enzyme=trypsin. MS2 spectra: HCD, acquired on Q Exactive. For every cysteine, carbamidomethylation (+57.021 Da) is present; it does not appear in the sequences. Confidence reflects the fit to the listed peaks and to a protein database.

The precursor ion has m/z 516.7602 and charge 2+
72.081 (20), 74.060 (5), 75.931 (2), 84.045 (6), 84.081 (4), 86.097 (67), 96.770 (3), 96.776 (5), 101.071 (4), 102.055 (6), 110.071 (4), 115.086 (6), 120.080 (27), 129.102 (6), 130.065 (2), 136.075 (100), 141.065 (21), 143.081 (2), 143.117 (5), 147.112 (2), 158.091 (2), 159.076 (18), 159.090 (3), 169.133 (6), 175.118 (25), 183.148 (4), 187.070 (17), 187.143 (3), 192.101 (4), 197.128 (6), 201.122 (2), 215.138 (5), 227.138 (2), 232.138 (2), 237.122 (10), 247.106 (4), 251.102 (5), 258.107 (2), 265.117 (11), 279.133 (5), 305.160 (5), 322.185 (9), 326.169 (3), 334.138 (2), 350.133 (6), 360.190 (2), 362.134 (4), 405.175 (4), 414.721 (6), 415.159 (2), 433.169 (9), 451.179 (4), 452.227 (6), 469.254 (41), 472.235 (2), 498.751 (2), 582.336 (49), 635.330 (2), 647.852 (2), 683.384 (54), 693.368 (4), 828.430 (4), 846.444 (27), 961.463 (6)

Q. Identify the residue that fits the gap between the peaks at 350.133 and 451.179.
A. The step is 101.046; threonine (T) has residue mass 101.048 and matches it.

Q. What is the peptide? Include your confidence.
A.
#1 ADYTIFFR: 0.99

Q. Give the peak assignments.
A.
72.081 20 ?
74.060 5 imm T
75.931 2 ?
84.045 6 ?
84.081 4 ?
86.097 67 imm L/I
96.770 3 ?
96.776 5 ?
101.071 4 ?
102.055 6 ?
110.071 4 ?
115.086 6 ?
120.080 27 imm F
129.102 6 ?
130.065 2 ?
136.075 100 imm Y
141.065 21 ?
143.081 2 ?
143.117 5 ?
147.112 2 ?
158.091 2 y1-NH3
159.076 18 a2
159.090 3 ?
169.133 6 ?
175.118 25 y1
183.148 4 ?
187.070 17 b2
187.143 3 int(TI-CO)
192.101 4 ?
197.128 6 int(TI-H2O)
201.122 2 ?
215.138 5 int(TI)
227.138 2 ?
232.138 2 ?
237.122 10 int(YT-CO)
247.106 4 int(YT-H2O)
251.102 5 ?
258.107 2 ?
265.117 11 int(YT)
279.133 5 ?
305.160 5 y2-NH3
322.185 9 y2
326.169 3 ?
334.138 2 ?
350.133 6 b3
360.190 2 ?
362.134 4 ?
405.175 4 ?
414.721 6 y6-H2O++
415.159 2 ?
433.169 9 b4-H2O
451.179 4 b4
452.227 6 y3-NH3
469.254 41 y3
472.235 2 y7-H2O++
498.751 2 ?
582.336 49 y4
635.330 2 ?
647.852 2 ?
683.384 54 y5
693.368 4 ?
828.430 4 y6-H2O
846.444 27 y6
961.463 6 y7

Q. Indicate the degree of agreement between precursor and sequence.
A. Error -1.7 ppm vs. calculated m/z 516.7611.